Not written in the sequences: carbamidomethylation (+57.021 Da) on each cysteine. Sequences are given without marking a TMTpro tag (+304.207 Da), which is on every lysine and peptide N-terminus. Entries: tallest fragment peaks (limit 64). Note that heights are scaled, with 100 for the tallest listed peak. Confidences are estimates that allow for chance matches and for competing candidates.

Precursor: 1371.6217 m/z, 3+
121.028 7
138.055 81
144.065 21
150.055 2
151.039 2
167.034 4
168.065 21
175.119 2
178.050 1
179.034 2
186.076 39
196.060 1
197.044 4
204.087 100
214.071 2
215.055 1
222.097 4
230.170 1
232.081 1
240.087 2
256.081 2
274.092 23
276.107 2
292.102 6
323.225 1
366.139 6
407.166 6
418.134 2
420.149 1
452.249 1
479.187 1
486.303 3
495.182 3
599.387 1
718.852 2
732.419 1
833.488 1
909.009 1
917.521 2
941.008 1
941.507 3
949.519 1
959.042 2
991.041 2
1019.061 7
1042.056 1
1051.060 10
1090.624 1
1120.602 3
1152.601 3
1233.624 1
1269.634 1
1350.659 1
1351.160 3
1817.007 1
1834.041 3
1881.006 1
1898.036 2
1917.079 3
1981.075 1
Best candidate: not identified

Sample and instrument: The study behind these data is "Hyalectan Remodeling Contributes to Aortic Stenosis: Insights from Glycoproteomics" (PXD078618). Species: Homo sapiens. The sample: material: aortic valve leaflet; extract: guanidine HCl extract, glycopeptide enriched (HILIC-Z); multiplexed groups: control valve, noncalcified and calcified regions of diseased valve, pooled reference. The digesting enzyme was trypsin. Precursors were fragmented using HCD; instrument: Orbitrap Ascend.